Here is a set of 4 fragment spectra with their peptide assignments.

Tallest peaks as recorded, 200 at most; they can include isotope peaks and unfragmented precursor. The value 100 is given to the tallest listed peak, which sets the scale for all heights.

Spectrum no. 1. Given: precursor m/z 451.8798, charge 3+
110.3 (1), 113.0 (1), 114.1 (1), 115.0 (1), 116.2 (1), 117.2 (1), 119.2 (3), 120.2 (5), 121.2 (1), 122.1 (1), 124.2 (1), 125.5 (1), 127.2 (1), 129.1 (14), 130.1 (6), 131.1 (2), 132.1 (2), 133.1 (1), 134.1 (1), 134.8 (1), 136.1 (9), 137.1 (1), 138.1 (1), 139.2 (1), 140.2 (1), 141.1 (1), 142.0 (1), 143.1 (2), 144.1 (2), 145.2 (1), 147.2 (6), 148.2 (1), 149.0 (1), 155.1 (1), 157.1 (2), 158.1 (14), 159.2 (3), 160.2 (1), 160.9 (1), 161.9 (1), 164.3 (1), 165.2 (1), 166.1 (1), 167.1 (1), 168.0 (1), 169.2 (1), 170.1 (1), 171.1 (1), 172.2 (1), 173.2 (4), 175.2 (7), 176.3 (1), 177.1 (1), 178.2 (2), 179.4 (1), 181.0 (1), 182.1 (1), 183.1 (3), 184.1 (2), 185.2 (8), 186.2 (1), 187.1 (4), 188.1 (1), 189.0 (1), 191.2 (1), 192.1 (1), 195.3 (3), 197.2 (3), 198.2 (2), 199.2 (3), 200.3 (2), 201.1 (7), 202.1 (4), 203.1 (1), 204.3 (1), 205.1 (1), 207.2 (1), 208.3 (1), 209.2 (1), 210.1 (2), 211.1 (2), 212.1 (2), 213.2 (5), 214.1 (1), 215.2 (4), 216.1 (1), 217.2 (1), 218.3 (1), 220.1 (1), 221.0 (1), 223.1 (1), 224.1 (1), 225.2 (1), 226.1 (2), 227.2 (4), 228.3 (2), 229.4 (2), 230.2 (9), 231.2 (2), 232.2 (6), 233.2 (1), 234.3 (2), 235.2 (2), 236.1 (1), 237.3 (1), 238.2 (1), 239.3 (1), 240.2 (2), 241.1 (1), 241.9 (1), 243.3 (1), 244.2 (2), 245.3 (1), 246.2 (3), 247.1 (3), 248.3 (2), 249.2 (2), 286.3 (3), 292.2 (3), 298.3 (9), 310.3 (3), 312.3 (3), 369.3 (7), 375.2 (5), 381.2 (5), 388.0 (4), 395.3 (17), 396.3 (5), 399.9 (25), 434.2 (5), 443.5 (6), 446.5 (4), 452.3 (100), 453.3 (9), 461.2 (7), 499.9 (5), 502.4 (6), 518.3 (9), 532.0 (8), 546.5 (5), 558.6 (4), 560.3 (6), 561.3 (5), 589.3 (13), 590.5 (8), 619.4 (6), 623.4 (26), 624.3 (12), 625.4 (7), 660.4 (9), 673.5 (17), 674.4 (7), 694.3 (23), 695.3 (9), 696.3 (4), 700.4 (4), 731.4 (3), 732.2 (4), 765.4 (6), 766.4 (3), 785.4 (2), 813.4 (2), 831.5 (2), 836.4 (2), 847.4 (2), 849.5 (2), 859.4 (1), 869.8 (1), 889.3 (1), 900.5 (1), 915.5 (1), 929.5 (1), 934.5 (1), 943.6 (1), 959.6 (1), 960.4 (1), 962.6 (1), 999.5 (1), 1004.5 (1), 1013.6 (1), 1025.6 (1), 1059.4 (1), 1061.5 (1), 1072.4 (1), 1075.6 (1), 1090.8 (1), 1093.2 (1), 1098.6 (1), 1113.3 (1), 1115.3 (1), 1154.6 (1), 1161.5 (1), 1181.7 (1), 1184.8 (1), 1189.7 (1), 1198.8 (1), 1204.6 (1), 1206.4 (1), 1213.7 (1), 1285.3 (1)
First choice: KYPEAAAC[+125.0477]YGR [90%]
Source protein: E3 ubiquitin-protein ligase CHIP (STUB1, Q9UNE7) | Position in protein: 41-51
Matched peaks:
imm. Y: 136.1
y1-H2O: 157.1
y1: 175.2
b3++: 195.3
y2-NH3: 215.2
y2: 232.2
b5-H2O++: 286.3
b2: 292.2
y4++: 312.3
y3: 395.3
y3 13C: 396.3
b4: 518.3
y9++: 532.0
b5: 589.3
y4: 623.4
y4 13C: 624.3
b6: 660.4
y5: 694.3
y5 13C: 695.3
b7: 731.4
y6: 765.4
y6 13C: 766.4
y7: 836.4
b8: 959.6

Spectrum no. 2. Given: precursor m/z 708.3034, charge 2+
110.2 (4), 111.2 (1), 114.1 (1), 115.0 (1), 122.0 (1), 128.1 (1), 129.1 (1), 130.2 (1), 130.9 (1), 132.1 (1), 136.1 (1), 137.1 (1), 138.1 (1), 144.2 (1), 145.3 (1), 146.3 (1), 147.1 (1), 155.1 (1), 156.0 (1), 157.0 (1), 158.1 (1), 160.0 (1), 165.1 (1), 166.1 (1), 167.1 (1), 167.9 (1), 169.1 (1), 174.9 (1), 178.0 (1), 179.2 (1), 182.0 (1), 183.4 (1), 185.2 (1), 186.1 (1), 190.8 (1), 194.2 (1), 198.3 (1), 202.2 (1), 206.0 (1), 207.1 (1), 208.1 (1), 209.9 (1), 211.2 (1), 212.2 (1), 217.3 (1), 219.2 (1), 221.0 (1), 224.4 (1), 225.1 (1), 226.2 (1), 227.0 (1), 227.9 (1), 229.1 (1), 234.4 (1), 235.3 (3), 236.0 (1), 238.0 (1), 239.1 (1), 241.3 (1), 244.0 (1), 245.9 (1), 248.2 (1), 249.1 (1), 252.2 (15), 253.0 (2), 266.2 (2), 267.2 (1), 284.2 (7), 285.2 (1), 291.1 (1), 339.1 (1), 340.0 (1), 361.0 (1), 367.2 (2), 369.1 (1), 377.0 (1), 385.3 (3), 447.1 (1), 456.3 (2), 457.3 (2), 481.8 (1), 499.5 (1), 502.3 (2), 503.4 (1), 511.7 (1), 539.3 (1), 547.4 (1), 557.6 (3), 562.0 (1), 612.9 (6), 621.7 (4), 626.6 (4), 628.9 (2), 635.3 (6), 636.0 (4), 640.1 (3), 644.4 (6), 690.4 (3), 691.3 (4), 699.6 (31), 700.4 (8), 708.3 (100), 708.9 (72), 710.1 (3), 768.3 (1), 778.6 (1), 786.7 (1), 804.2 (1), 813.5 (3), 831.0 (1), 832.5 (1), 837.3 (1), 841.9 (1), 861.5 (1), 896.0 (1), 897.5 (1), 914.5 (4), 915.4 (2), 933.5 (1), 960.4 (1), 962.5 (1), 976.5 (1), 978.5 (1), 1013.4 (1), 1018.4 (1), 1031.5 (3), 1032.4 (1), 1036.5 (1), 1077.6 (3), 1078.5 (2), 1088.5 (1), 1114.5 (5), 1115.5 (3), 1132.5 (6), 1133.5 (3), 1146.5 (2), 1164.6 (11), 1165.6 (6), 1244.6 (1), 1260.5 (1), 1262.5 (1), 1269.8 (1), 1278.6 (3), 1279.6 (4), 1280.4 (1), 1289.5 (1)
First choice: HNSYTC[+125.0477]EATHK [90%]
Matched peaks:
y1-H2O: 129.1
imm. Y: 136.1
y1: 147.1
b2-NH3: 235.3
b2: 252.2
y2-H2O: 266.2
y2: 284.2
b3: 339.1
y3-H2O: 367.2
y3: 385.3
y4: 456.3
b4: 502.3
y8++: 539.3
b10++: 635.3
y10++: 640.1
p-H2O++: 699.6
y6: 813.5
y7-NH3: 897.5
y7: 914.5
y7 13C: 915.4
b7: 960.4
b8-H2O: 1013.4
b8: 1031.5
b8 13C: 1032.4
y8: 1077.6
y8 13C: 1078.5
b9-H2O: 1114.5
b9: 1132.5
b9 13C: 1133.5
y9-H2O: 1146.5
y9: 1164.6
y9 13C: 1165.6
y10: 1278.6

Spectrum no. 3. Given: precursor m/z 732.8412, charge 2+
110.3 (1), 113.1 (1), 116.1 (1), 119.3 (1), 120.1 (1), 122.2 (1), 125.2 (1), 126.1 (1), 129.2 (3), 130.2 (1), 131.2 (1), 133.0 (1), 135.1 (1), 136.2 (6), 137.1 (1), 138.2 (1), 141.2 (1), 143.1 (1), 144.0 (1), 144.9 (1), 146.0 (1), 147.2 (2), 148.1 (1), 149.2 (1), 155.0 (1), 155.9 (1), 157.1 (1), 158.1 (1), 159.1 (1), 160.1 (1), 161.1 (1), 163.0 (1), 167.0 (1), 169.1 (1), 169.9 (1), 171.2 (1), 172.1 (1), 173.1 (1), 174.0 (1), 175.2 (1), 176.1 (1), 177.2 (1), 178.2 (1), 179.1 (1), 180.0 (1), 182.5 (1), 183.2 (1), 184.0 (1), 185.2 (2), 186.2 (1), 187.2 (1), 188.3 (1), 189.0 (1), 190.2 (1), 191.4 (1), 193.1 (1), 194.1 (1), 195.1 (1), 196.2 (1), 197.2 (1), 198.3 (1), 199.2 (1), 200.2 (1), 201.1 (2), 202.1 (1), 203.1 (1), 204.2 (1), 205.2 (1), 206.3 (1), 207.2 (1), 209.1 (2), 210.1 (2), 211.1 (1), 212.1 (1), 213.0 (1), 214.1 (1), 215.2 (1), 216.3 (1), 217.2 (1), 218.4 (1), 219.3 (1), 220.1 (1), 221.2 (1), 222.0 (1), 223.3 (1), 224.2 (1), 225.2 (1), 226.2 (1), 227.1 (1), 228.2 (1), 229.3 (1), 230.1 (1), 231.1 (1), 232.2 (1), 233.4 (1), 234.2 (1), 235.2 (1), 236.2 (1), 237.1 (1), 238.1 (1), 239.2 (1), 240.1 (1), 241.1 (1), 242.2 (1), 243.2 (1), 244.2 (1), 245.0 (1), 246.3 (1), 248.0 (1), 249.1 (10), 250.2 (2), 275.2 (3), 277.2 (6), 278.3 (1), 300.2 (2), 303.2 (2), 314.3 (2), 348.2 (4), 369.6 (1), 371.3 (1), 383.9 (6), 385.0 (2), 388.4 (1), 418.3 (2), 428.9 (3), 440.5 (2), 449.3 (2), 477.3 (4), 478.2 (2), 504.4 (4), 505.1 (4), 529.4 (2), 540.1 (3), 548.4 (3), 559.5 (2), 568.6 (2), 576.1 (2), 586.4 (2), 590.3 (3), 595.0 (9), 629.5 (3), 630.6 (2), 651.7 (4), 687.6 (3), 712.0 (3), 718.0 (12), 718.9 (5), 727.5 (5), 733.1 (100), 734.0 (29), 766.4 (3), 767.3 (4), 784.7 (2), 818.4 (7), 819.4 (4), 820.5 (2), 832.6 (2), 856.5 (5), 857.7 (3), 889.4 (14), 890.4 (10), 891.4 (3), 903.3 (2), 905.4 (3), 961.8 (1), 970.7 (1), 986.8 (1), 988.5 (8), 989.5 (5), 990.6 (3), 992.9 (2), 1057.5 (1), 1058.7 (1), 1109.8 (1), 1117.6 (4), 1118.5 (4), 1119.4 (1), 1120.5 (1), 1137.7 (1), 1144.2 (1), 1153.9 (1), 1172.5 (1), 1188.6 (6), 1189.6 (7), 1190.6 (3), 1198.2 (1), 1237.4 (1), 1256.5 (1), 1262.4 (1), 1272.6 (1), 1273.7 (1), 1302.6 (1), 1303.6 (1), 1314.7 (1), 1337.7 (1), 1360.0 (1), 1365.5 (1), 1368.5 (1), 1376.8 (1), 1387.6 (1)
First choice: YLAEVAC[+125.0477]GDDRK [90%]
Source protein: 14-3-3 protein theta (YWHAQ, P27348) | Position in protein: 128-139
Matched peaks:
y1-H2O: 129.2
y1: 147.2
a2: 249.1
b2: 277.2
y2: 303.2
b3: 348.2
y3: 418.3
a4: 449.3
b4: 477.3
b4 13C: 478.2
a5: 548.4
y9++: 559.5
y5: 590.3
y10++: 595.0
y11++: 651.7
y6: 818.4
y6 13C: 819.4
y7: 889.4
y7 13C: 890.4
y8: 988.5
y8 13C: 989.5
y9: 1117.6
y10: 1188.6

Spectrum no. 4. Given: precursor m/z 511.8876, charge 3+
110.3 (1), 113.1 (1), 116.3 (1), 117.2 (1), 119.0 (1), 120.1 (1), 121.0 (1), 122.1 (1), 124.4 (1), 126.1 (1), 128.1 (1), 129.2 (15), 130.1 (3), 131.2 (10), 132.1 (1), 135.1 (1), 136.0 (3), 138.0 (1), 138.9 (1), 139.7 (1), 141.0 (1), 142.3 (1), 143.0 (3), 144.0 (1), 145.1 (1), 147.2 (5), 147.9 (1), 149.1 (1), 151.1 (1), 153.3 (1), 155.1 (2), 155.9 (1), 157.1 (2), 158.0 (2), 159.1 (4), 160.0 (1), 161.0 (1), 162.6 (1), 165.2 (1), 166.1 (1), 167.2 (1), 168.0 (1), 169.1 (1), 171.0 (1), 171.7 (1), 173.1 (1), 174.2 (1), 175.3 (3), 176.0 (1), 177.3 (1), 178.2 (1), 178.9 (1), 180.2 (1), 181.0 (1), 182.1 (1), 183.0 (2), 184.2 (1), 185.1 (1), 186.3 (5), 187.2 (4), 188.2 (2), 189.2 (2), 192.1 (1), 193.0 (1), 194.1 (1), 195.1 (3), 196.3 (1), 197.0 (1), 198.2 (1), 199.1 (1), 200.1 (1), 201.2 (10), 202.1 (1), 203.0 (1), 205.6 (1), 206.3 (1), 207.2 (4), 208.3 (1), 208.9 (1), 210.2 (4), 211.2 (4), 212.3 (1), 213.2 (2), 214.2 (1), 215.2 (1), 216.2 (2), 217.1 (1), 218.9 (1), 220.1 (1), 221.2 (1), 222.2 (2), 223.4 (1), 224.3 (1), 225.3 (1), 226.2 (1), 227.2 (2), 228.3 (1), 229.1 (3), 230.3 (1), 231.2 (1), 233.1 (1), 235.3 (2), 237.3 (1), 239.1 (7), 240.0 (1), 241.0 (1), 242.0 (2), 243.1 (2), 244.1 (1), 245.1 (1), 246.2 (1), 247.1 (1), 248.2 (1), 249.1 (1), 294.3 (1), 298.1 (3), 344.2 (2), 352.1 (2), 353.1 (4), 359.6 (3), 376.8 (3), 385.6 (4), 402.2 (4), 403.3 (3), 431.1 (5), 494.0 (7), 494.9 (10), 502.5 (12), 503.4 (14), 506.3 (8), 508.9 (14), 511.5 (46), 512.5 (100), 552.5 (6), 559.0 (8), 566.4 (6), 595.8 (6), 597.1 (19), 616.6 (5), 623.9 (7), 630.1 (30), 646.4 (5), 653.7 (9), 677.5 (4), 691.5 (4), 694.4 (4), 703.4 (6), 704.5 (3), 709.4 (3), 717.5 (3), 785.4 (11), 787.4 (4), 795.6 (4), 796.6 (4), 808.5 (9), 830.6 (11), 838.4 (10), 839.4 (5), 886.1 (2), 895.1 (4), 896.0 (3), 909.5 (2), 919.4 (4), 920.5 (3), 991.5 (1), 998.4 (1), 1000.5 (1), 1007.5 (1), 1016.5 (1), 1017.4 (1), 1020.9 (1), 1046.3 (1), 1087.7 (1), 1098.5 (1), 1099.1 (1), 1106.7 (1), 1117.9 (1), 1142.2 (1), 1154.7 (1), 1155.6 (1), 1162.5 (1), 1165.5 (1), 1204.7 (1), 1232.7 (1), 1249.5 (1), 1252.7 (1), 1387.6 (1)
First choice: C[+125.0477]DSSPDSAEDVRK [90%]
Matched peaks:
y1-H2O: 129.2
y1: 147.2
a1: 201.2
b2: 344.2
y6++: 359.6
y3: 402.2
b3: 431.1
y9++: 508.9
y10++: 552.5
y11++: 595.8
b5-H2O: 597.1
b11++: 616.6
y5: 646.4
y12++: 653.7
b12++: 694.4
y6: 717.5
y7-NH3: 787.4
y8: 919.4
y8 13C: 920.5
y9: 1016.5

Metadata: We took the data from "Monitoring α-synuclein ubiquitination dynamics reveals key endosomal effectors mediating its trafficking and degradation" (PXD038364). The sample derives from Homo sapiens. Digestion enzyme: trypsin. Fragment m/z values are accurate only to about 0.5.